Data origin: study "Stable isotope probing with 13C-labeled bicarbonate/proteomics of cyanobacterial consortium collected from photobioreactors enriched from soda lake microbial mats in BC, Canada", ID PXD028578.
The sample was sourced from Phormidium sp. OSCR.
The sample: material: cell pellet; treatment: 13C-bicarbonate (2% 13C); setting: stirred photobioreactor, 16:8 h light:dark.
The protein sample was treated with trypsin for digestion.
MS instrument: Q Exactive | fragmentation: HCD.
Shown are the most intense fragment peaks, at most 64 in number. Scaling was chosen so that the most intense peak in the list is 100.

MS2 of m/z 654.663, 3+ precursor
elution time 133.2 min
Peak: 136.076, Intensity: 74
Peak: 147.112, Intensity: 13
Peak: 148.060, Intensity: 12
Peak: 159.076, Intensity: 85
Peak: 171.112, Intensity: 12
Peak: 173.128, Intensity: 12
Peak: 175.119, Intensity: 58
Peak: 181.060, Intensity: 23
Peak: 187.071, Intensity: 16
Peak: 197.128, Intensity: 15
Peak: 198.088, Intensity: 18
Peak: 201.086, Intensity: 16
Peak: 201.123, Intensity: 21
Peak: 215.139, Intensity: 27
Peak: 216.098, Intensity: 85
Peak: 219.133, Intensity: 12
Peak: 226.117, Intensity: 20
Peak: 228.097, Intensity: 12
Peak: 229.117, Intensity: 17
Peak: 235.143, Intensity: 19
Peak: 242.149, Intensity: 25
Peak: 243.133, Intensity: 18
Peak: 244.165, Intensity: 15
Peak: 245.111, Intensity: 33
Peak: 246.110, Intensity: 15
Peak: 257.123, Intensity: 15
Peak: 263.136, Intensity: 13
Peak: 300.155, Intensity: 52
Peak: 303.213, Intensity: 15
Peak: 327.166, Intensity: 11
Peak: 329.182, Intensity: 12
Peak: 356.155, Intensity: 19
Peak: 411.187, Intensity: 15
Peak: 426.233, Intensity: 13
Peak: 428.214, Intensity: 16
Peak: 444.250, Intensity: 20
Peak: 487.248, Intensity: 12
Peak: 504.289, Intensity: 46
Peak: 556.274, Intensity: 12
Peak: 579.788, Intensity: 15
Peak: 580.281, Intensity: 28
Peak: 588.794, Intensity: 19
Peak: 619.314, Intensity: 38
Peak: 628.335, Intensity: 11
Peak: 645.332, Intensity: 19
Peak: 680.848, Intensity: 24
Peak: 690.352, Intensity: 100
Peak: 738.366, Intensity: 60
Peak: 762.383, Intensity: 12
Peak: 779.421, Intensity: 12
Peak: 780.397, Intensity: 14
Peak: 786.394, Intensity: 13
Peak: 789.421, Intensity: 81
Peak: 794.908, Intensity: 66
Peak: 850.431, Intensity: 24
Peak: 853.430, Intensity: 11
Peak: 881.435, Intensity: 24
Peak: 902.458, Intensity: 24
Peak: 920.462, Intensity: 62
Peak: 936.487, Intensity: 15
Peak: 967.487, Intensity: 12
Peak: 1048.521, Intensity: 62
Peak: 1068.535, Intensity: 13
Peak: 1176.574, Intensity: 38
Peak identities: 175.119: y1 +R | 303.213: y2 +K | 504.289: y4 +SN | 619.314: y5 +D | 690.352: y6 +A | 789.421: y7 +V | 920.462: y8 +M | 1048.521: y9 +Q | 1176.574: y10 +Q | 588.794: y10++ | 645.332: y11++ +L | 680.848: y12++ +A | 738.366: y13++ +D | 794.908: y14++ +L | 902.458: y16++ +SQ | 159.076: b2 +SA | 246.110: b3 +S | 487.248: b5 +QL | 786.394: b8 +DAL | 579.788: y10-H2O++ | 580.281: y10-NH3++ | 850.431: y15-NH3++ | 228.097: b3-H2O | 356.155: b4-H2O | 171.112: int(VA) | 187.071: int(DA) | 198.088: int(SQ-H2O) | 201.123: int(LD-CO) | 216.098: int(SQ) | 229.117: int(LD) | 242.149: int(QL) | 257.123: int(QQ) | 300.155: int(LDA) | 329.182: int(SQL) | 428.214: int(QLDA)
Best candidate: SASQLDALQQMVADSNKR
Conf.: 99%
Molecular formula: C79H136N26O30S; Monoisotopic mass: 1960.9636 Da; Matched intensity: 70%; Bonds covered: 15 of 17; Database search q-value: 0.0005; Precursor neutral mass: 1960.967 Da; Specificity: one end was not made by the enzyme; Order not fixed by the main ion series: S1-A2, S15-N16